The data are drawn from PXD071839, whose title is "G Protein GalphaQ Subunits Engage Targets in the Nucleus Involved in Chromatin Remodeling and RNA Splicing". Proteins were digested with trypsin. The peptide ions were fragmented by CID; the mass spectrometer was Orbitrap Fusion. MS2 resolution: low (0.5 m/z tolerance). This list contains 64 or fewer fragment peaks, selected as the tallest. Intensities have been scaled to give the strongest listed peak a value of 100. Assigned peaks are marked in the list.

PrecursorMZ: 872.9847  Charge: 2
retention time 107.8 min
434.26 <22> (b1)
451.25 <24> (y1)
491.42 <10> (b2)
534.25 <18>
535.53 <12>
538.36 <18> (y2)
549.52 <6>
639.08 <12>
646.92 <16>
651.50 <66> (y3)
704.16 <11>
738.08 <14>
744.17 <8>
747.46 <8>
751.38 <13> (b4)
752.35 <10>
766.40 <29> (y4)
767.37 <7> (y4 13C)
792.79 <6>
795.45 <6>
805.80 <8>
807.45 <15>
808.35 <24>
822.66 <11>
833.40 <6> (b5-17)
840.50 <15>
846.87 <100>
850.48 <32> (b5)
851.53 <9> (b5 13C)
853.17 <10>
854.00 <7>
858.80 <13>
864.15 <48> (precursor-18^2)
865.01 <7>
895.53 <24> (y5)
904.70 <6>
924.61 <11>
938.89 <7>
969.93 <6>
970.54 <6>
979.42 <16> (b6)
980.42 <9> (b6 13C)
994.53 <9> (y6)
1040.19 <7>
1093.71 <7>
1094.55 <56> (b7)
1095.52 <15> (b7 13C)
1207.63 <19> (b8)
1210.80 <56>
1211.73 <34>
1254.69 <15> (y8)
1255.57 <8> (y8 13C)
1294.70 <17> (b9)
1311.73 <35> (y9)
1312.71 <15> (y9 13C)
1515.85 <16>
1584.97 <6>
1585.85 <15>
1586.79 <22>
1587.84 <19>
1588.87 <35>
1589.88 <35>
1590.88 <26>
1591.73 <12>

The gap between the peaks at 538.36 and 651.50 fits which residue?
The interval measures 113.14 and matches leucine or isoleucine (L/I), residue mass 113.08.

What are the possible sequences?
(tmtpro)-EGPYVEDLSK(tmtpro), 0.99

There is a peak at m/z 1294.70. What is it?
Identity of m/z 1294.70: b9 - the first 9 residues (EGPYVEDLS), charge 1+.

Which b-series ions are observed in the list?
b1, b2, b4, b5, b6, b7, b8 and b9.

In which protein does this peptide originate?
Kinesin-like protein KIF16B (KIF16B, Q96L93), residues 180 to 189.